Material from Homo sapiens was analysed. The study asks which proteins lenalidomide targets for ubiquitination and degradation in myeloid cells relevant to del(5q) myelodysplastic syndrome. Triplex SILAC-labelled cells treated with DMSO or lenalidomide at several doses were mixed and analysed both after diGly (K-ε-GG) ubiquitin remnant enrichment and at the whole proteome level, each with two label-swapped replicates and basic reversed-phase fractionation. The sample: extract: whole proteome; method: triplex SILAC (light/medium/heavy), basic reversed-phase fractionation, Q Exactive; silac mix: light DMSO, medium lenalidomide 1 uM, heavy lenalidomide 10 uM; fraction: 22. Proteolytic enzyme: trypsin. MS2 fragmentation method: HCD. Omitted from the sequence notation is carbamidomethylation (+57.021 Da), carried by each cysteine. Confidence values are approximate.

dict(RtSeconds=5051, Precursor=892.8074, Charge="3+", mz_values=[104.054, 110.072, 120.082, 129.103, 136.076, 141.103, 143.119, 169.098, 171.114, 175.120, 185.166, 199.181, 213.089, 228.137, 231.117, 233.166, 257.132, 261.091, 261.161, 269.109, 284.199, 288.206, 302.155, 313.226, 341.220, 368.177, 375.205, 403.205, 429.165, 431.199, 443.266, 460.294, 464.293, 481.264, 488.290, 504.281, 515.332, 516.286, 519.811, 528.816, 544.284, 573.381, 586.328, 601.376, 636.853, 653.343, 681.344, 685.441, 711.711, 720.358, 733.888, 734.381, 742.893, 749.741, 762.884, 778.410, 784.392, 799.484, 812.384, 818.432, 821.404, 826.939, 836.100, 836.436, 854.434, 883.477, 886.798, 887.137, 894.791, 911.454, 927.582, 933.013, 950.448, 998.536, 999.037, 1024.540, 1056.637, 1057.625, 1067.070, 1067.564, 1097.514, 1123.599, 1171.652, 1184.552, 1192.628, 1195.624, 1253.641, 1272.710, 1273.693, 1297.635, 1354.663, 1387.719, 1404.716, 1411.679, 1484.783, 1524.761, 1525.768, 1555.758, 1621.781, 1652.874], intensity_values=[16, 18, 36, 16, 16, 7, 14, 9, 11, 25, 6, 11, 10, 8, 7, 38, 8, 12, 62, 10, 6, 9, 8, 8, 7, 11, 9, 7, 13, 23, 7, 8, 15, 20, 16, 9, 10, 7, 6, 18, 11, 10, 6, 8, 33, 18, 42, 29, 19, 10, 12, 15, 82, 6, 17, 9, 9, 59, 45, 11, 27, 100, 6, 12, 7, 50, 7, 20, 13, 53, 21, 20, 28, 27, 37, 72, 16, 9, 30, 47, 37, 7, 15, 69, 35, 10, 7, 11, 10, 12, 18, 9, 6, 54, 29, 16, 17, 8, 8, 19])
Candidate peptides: {"GLMELHMVLPAPDTDEKNGLNLLR": "99%"}
Precursor mass error: +8.5 ppm
Protein match: Stalled ribosome sensor GCN1 (GCN1, Q92616)
Organism: Homo sapiens
Measured neutral mass: 2675.400 Da
Order not fixed by the main ion series: G1-L2, G19-L20, N21-L22
Peaks accounted for: 826.94 y15^2+, 742.89 y13^2+, 1024.54 b9, 799.48 y7, 911.45 b8, 883.48 y16^2+, 1067.56 y19^2+ isotope, 812.38 b7, 681.34 b6, 999.04 y18^2+ isotope, 1192.63 b11, 636.85 y11^2+, 1067.07 y19^2+, 1484.78 y13, 685.44 y6, 998.54 y18^2+, 175.12 y1, 431.20 b4, 927.58 y8, 481.26 int. LHMV, 933.01 y17^2+, 887.14 p-NH3^3+, 1652.87 y15, 110.07 immonium H, 653.34 a6, 528.82 y9^2+, 104.05 immonium M, 734.38 y13-NH3^2+, 464.29 y8^2+, 1171.65 y10, 143.12 a2, 429.17 int. PDTD, 261.09 int. ME, 836.44 y22^3+ isotope, 733.89 y13-H2O^2+, 818.43 y15-NH3^2+, 368.18 int. HMV, 171.11 b2, 1272.71 y11, 544.28 b5, 269.11 int. HM, 515.33 y4, 213.09 int. PD, 1387.72 y12, 288.21 y2, 169.10 int. PA, 784.39 a7, 778.41 y14^2+, 228.14 int. LN, 302.16 b3, 231.12 int. MV, 886.80 p-H2O^3+, 403.21 a4, 341.22 int. LNL, 141.10 int. PA-CO, 1253.64 y22^2+, 1123.60 y20^2+, 516.29 a5, 836.10 y22^3+, 519.81 y9-H2O^2+, 1404.72 b13, 586.33 y10^2+